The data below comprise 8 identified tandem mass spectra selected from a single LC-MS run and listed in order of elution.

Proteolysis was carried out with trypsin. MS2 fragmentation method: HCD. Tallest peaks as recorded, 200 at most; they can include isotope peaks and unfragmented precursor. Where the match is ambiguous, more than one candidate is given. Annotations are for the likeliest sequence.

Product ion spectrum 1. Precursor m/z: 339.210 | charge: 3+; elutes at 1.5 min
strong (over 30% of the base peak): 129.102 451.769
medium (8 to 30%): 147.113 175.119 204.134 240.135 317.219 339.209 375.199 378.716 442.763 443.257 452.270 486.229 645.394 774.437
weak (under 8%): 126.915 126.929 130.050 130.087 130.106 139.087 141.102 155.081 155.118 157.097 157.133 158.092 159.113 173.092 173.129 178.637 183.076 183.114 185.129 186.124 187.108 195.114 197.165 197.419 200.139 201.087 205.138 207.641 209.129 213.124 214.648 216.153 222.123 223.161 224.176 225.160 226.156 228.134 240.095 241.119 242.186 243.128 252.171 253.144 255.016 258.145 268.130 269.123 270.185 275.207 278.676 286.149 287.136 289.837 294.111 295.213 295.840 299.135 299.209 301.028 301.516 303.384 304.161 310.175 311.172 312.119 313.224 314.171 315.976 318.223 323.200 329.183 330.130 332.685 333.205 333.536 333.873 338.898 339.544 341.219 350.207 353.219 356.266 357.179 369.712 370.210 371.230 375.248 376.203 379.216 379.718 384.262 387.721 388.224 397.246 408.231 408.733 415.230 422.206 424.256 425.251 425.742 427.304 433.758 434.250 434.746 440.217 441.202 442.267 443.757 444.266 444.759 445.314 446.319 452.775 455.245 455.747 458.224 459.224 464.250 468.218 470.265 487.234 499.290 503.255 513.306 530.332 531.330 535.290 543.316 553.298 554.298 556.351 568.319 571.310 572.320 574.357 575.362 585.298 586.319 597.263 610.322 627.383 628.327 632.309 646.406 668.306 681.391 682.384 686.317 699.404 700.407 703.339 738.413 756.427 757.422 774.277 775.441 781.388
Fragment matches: y1 +K = 147.113 | y2 +G = 204.134 | y3 +I = 317.219 | y3(2+) = 159.113 | y4 +K = 445.314 | y4(2+) = 223.161 | y5 +E = 574.357 | y6 +A = 645.394 | y6(2+) = 323.200 | y7 +E = 774.437 | y7(2+) = 387.721 | y8(2+) +K = 451.769 | y8(3+) = 301.516 | b2 +IK = 242.186 | b3 +E = 371.230 | b4 +A = 442.267 | b5 +E = 571.310 | b6 +K = 699.404 | b6(2+) = 350.207 | y1-H2O = 129.102 | y1-NH3 = 130.087 | y2-H2O = 186.124 | y2-NH3 = 187.108 | y3-H2O = 299.209 | y4-H2O = 427.304 | y4-NH3(2+) = 214.648 | y5-H2O = 556.351 | y5-H2O(2+) = 278.676 | y6-H2O = 627.383 | y7-H2O = 756.427 | y7-H2O(2+) = 378.716 | y8-H2O(2+) = 442.763 | y8-NH3(2+) = 443.257 | b2-H2O = 224.176 | b2-NH3 = 225.160 | b3-H2O = 353.219 | b4-H2O = 424.256 | b4-NH3(2+) = 213.124 | b5-H2O = 553.298 | b6-H2O = 681.391 | b6-NH3 = 682.384 | a5 = 543.316 | precursor-H2O(3+) = 333.205 | precursor-NH3(3+) = 333.536 | precursor(3+) = 339.209 | int. EA-CO = 173.092 | int. EA-H2O = 183.076 | int. EA = 201.087 | int. KE-H2O = 240.135 | int. KE = 258.145 | int. KEA-H2O = 311.172 | int. EAE-H2O = 312.119 | int. KEA = 329.183 | int. EAE = 330.130 | int. KEAE = 458.224 | y1-H2O+i = 130.106 | y2+i = 205.138 | y3+i = 318.223 | precursor-NH3(3+)+i = 333.873 | precursor(3+)+i = 339.544 | y7-H2O(2+)+i = 379.216 | y7-H2O(2+)+2i = 379.718 | y7(2+)+i = 388.224 | y8-NH3(2+)+i = 443.757 | y4+i = 446.319 | y8(2+)+i = 452.270 | y8(2+)+2i = 452.775 | int. KEAE+i = 459.224 | b5-H2O+i = 554.298 | y5+i = 575.362 | b6+i = 700.407 | y7+i = 775.441
Sequences that fit:
1. IKEAEKIGK (near certain)
Chemical formula: C45H82N12O14; Cleavages seen: 8 of 8; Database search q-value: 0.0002
Probable second peptide in the scan: AKLAEQAER/3 at m/z 339.19, with y1 = 175.119 | b2 = 200.139 | y2 = 304.161 | b3 = 313.224 | y3 = 375.199 | b4 = 384.262 | y4 = 503.255 | b5 = 513.306 | y6 = 703.339

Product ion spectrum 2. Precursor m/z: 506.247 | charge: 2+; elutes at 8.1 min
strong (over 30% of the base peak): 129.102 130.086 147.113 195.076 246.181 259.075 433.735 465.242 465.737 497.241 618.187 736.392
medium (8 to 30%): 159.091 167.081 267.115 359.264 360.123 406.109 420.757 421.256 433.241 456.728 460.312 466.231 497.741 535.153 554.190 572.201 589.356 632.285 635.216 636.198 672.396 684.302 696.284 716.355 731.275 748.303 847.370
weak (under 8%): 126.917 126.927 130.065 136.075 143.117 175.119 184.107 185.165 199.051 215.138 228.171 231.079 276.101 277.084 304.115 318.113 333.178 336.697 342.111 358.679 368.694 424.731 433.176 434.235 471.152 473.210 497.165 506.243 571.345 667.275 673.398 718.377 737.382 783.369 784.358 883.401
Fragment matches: y1 +K = 147.113 | y2 +V = 246.181 | y3 +I = 359.264 | y4 +T = 460.312 | y5 +E = 589.356 | y6 +M(ox) = 736.392 | y6(2+) = 368.694 | b2 +QM(ox) = 276.101 | y1-H2O = 129.102 | y1-NH3 = 130.086 | y2-H2O = 228.171 | y5-H2O = 571.345 | y6-CH4SO = 672.396 | y6-H2O = 718.377 | y6-CH4SO(2+) = 336.697 | b2-NH3 = 259.075 | b3-NH3 = 406.109 | b4-NH3 = 535.153 | b5-H2O = 635.216 | b5-NH3 = 636.198 | b6-H2O = 748.303 | b7-H2O = 847.370 | precursor-H2O(2+) = 497.241 | precursor(2+) = 506.243 | int. TI = 215.138 | int. M(ox)E = 277.084 | precursor-H2O(2+)+i = 497.741 | y6-CH4SO+i = 673.398
Sequences that fit:
1. QM(ox)M(ox)ETIVK (near certain)
Chemical formula: C41H74N10O15S2; Cleavages seen: 6 of 7; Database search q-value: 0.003

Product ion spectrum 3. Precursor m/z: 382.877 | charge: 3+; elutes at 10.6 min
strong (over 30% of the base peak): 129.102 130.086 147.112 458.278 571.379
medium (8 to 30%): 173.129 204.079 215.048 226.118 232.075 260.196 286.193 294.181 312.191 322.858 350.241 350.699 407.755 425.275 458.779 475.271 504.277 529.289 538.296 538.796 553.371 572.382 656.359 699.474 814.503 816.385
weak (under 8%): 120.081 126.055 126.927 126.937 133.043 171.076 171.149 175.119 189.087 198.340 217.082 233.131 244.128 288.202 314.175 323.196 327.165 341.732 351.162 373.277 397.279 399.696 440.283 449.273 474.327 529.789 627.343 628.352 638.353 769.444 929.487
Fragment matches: y1 +K = 147.112 | y2 +I = 260.196 | y3 +L = 373.277 | y4 +T = 474.327 | y5 +P = 571.379 | y5(2+) = 286.193 | y6 +K = 699.474 | y6(2+) = 350.241 | y7 +D = 814.503 | y7(2+) = 407.755 | y8(2+) +T = 458.278 | y9(2+) +C(cam) = 538.296 | b2 +AC(cam) = 232.075 | y1-H2O = 129.102 | y1-NH3 = 130.086 | y5-H2O = 553.371 | y8-H2O(2+) = 449.273 | y9-H2O(2+) = 529.289 | a2 = 204.079 | int. TD-CO = 189.087 | int. TD = 217.082 | int. DK = 244.128 | int. PTL-H2O = 294.181 | int. PTL = 312.191 | int. PTLI = 425.275 | int. KPTL = 440.283 | C(cam) immonium = 133.043 | y8(2+)+i = 458.779 | y9-H2O(2+)+i = 529.789 | y9(2+)+i = 538.796 | y5+i = 572.382
Sequences that fit:
1. AC(cam)TDKPTLIK (near certain)
Chemical formula: C49H87N13O16S; Cleavages seen: 9 of 9; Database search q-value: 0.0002

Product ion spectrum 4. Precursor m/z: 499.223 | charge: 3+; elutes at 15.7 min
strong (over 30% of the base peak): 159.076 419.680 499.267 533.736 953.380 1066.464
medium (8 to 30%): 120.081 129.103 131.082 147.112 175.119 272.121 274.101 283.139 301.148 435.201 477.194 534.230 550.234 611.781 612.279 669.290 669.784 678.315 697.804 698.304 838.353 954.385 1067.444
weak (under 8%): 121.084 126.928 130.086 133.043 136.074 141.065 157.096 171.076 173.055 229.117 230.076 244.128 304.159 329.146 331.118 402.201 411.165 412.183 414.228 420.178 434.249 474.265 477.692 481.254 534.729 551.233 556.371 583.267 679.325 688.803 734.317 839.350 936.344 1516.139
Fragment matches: y1 +R = 175.119 | y2 +E = 304.159 | y3 +M = 435.201 | y4 +D = 550.234 | y6 +C(cam)K = 838.353 | y6(2+) = 419.680 | y7 +D = 953.380 | y7(2+) = 477.194 | y8 +I = 1066.464 | y8(2+) = 533.736 | y9(2+) +V = 583.267 | y10(2+) +G = 611.781 | y11(2+) +D = 669.290 | y12(2+) +G = 697.804 | b2 +TG = 159.076 | b3 +D = 274.101 | y6-NH3(2+) = 411.165 | y12-H2O(2+) = 688.803 | b2-H2O = 141.065 | b5-H2O = 412.183 | a2 = 131.082 | int. GV-CO = 129.103 | int. GV = 157.096 | int. GD = 173.055 | int. ID = 229.117 | int. GDG = 230.076 | int. KD = 244.128 | int. GDGV = 329.146 | C(cam) immonium = 133.043 | y6(2+)+i = 420.178 | y7(2+)+i = 477.692 | y4+i = 551.233 | y10(2+)+i = 612.279 | y12(2+)+i = 698.304 | y6+i = 839.350 | y7+i = 954.385
Sequences that fit:
1. TGDGVIDC(cam)KDMER (near certain)
Chemical formula: C58H98N18O24S2; Cleavages seen: 11 of 12; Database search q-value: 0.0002

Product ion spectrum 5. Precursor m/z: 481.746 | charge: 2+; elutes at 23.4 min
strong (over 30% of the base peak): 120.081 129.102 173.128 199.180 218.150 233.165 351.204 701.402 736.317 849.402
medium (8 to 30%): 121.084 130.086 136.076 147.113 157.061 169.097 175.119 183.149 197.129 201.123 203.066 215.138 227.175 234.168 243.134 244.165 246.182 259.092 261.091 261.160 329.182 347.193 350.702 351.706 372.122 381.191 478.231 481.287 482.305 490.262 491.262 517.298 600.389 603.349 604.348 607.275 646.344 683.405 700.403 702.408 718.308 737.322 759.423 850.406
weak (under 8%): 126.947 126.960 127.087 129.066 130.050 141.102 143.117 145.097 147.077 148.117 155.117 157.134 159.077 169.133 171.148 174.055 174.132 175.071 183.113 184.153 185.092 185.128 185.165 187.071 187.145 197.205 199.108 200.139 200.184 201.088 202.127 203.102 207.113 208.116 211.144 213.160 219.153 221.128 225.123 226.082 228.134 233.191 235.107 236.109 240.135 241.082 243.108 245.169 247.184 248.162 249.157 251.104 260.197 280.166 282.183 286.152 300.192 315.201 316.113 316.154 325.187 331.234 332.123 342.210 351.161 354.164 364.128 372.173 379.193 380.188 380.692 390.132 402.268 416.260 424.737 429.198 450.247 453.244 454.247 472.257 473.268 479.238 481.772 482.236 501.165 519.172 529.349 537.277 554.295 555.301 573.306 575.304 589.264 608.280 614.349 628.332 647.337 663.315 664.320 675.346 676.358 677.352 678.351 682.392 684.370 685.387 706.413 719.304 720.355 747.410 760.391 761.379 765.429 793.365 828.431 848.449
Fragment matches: y1 +K = 147.113 | y2 +A = 218.150 | y3 +E = 347.193 | y4 +M = 478.231 | y5 +E = 607.275 | y6 +E = 736.317 | y7 +L = 849.402 | b2 +LL = 227.175 | y1-H2O = 129.102 | y1-NH3 = 130.086 | y2-H2O = 200.139 | y2-NH3 = 201.123 | y3-H2O = 329.182 | y5-H2O = 589.264 | y6-H2O = 718.308 | a2 = 199.180 | int. LEE-H2O = 354.164 | int. EEM-H2O = 372.122 | int. LEE = 372.173 | int. EEM = 390.132 | int. EEME = 519.172 | y1+i = 148.117 | a2+i = 200.184 | y2-NH3+i = 202.127 | y2+i = 219.153 | y4+i = 479.238 | y5+i = 608.280 | y6+i = 737.322 | y7+i = 850.406
Sequences that fit:
1. LLEEMEAK (near certain)
Chemical formula: C41H71N9O15S; Cleavages seen: 7 of 7; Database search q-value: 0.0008

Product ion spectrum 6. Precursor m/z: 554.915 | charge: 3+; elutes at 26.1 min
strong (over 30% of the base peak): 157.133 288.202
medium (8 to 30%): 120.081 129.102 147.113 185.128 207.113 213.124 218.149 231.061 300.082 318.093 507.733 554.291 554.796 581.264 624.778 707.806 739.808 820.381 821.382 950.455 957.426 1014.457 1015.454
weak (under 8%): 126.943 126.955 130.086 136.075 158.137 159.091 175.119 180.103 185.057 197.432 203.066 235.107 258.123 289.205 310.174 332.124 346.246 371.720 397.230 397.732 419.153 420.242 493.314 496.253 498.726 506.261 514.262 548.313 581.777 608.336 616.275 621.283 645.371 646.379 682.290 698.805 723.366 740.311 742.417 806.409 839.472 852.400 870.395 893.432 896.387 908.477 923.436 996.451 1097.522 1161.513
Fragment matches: y1 +K = 147.113 | y2 +A = 218.149 | y3 +K = 346.246 | y4 +F = 493.314 | y5 +D = 608.336 | y6 +D = 723.366 | y7 +M(ox) = 870.395 | y8 +S = 957.426 | y9 +G = 1014.457 | y9(2+) = 507.733 | y10 +F = 1161.513 | y10(2+) = 581.264 | y11(2+) +S = 624.778 | y12(2+) +D = 682.290 | y13(2+) +D = 739.808 | b2 +AI = 185.128 | y1-H2O = 129.102 | y1-NH3 = 130.086 | y7-H2O = 852.400 | y8-CH4SO = 893.432 | y9-CH4SO = 950.455 | y9-H2O = 996.451 | y9-H2O(2+) = 498.726 | y10-CH4SO = 1097.522 | y11-NH3(2+) = 616.275 | y13-CH4SO(2+) = 707.806 | a2 = 157.133 | int. DS-H2O = 185.057 | int. DS = 203.066 | int. SF-CO = 207.113 | int. DD = 231.061 | int. SF = 235.107 | int. DDS-H2O = 300.082 | int. DDS = 318.093 | F immonium = 120.081 | a2+i = 158.137 | y13(2+)+i = 740.311 | y9+i = 1015.454
Sequences that fit:
1. AIDDSFGSM(ox)DDFKAK (near certain)
Chemical formula: C71H107N17O27S; Cleavages seen: 13 of 14; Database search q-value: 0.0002

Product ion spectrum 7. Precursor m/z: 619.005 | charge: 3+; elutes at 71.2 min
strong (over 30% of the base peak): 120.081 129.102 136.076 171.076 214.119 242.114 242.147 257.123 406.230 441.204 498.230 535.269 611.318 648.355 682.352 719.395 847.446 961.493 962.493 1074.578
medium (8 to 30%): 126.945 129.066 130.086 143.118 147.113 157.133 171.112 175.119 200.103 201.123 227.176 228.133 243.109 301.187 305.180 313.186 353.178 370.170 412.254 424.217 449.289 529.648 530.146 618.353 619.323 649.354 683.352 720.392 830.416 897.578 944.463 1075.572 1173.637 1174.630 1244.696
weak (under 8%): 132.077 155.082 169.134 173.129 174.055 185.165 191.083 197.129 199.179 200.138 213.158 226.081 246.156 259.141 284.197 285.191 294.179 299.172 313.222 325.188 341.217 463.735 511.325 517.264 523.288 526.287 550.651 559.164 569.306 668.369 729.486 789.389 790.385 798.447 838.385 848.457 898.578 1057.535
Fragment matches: y1 +K = 147.113 | y3 +GT = 305.180 | y4 +T = 406.230 | y5 +E = 535.269 | y6 +I = 648.355 | y7 +A = 719.395 | y8 +Q = 847.446 | y9 +N = 961.493 | y10 +L = 1074.578 | y11 +V = 1173.637 | y12 +A = 1244.696 | b2 +(ac)-AG = 171.076 | b3 +A = 242.114 | b4 +Q = 370.170 | b5 +A = 441.204 | b6 +G = 498.230 | b7 +L = 611.318 | b8 +A = 682.352 | y1-H2O = 129.102 | y1-NH3 = 130.086 | y5-H2O = 517.264 | y8-NH3 = 830.416 | y9-NH3 = 944.463 | y10-NH3 = 1057.535 | y16-H2O(2+) = 798.447 | a3 = 214.119 | int. GA = 129.066 | int. GL-CO = 143.118 | int. GL = 171.112 | int. VL-CO = 185.165 | int. AQ = 200.103 | int. LN-CO = 200.138 | int. VL = 213.158 | int. LN = 228.133 | int. AGL = 242.147 | int. NQ = 243.109 | int. GAQ = 257.123 | int. LAV = 284.197 | int. QAI = 313.186 | int. GLAV = 341.217 | y6+i = 649.354 | b8+i = 683.352 | y7+i = 720.392 | y9+i = 962.493 | y10+i = 1075.572
Sequences that fit:
1. (ac)-AGAQAGLAVLNQAIETGTK (near certain)
Chemical formula: C79H135N23O28; Cleavages seen: 16 of 18; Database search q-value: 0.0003

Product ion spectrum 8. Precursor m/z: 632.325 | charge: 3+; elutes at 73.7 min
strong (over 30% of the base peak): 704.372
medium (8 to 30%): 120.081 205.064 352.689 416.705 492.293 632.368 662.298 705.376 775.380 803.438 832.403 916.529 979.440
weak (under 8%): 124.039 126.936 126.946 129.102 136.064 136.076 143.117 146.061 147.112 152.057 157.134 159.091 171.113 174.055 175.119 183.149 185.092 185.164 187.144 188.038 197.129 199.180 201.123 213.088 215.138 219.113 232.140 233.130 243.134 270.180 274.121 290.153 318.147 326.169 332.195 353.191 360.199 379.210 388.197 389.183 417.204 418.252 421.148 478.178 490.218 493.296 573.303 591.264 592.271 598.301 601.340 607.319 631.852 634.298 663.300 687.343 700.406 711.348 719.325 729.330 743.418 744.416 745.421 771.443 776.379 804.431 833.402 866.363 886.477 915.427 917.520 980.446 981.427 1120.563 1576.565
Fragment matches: y1 +R = 175.119 | y2 +G = 232.140 | y3 +F = 379.210 | y4 +L = 492.293 | y5 +D = 607.319 | y6 +P = 704.372 | y6(2+) = 352.689 | y7 +V = 803.438 | y8 +I = 916.529 | b2 +IC(cam) = 274.121 | b5 +M(ox)VA = 591.264 | b6 +A = 662.298 | b7 +I = 775.380 | b8 +G = 832.403 | b9 +M(ox) = 979.440 | y6-NH3 = 687.343 | b6-CH4SO = 598.301 | int. VA-CO = 143.117 | int. VA = 171.113 | int. PD-CO = 185.092 | int. VP = 197.129 | int. GM(ox) = 205.064 | int. PD = 213.088 | int. M(ox)VA = 318.147 | int. PDL = 326.169 | int. M(ox)VAA = 389.183 | int. C(cam)M(ox)VA = 478.178 | F immonium = 120.081 | y6(2+)+i = 353.191 | y4+i = 493.296 | b5+i = 592.271 | b6+i = 663.300 | y6+i = 705.376 | b7+i = 776.379 | b8+i = 833.402 | b9+i = 980.446
Sequences that fit:
1. IC(cam)M(ox)VAAIGM(ox)IVPDLFGR (near certain)
Chemical formula: C83H139N21O23S3; Cleavages seen: 13 of 16; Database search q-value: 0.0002